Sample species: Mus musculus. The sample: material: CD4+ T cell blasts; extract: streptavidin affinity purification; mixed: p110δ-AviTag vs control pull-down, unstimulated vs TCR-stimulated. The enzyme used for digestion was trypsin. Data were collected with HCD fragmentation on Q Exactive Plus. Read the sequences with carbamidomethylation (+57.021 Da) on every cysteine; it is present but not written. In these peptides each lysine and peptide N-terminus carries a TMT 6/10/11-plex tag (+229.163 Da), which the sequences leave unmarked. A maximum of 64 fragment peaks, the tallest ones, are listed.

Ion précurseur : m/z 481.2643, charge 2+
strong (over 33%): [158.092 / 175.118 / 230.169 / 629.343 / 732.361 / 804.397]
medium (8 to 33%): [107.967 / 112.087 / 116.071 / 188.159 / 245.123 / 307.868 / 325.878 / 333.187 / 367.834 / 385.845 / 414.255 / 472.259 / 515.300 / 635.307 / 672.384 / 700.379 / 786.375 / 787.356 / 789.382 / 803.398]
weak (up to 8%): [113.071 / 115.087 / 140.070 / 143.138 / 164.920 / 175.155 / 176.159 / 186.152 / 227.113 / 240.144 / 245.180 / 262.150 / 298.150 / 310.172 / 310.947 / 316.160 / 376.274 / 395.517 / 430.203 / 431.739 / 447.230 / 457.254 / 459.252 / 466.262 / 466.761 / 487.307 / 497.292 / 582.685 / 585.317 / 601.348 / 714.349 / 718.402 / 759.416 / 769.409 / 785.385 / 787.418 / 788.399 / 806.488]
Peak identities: 175.12 y1, 262.15 y2, 333.19 y3, 447.23 y4, 635.31 y6, 414.26 b2, 515.30 b3, 629.34 b4, 700.38 b5, 787.42 b6, 158.09 y1-17, 245.12 y2-17, 316.16 y3-17, 430.20 y4-17, 497.29 b3-18, 769.41 b6-18, 487.31 a3, 601.35 a4, 672.38 a5, 759.42 a6, 472.26 precursor-18^2, 112.09 immonium R-17, 230.17 intact tag
Top hit: PSTNASR
Confidence: 99%
PTMs: only the fixed ones
Theoretical neutral mass: 960.5191 Da
Precursor mass error: -5.3 ppm
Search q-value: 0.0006
Protein's organism: Mus musculus
Precursor neutral mass: 960.514 Da
Residues whose order the peaks leave open: none